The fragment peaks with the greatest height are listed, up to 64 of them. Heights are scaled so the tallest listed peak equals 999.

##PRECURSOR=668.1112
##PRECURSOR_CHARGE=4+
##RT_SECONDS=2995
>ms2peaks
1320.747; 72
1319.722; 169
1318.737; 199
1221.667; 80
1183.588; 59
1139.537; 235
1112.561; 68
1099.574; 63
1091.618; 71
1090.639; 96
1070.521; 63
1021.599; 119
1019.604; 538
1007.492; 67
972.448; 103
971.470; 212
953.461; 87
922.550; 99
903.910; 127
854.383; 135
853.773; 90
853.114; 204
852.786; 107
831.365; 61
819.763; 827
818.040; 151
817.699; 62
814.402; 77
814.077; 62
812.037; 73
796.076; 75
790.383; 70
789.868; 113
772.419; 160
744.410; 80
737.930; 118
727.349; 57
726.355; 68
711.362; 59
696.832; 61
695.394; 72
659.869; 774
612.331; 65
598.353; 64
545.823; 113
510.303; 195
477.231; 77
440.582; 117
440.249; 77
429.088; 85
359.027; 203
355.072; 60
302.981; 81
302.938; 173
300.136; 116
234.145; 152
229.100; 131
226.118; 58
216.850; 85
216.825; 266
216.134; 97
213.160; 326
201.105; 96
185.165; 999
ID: IVAERPGTNSTGPAPMAPPRAPGPLSK
Estimated confidence: 0.99
Also possible: none
Modifications: none; Chemical formula: C116H193N35O35S; Precursor error: +1.4 ppm; Explained intensity: 59%; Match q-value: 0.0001; Protein: Transcription intermediary factor 1-beta (TRIM28, Q13263); Protein positions: 408-434; Organism: Homo sapiens; Measured neutral mass: 2668.416 Da
Ions assigned: 185.165 a2; 201.105 int PM-CO; 213.160 b2; 216.134 y2-H2O; 226.118 int GPA; 229.100 int PM; 234.145 y2; 300.136 int APM; 440.249 y13+++; 440.582 y13+++ isotope; 510.303 y10++; 545.823 y11++; 598.353 y6; 659.869 y13++; 695.394 y14++; 772.419 y16++; 796.076 y24+++; 819.763 y25+++; 852.786 y26+++; 853.114 y26+++ isotope; 922.550 y9; 1019.604 y10; 1090.639 y11; 1221.667 y12; 1318.737 y13

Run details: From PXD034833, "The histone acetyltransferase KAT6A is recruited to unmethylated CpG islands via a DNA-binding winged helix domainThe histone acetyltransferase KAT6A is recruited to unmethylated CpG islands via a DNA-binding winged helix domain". The sample derives from Homo sapiens. Sample details: strain: HEK293; material: cells; extract: FLAG immunoprecipitation. Proteolytic enzyme: trypsin. Which instrument and fragmentation? Q Exactive HF and HCD.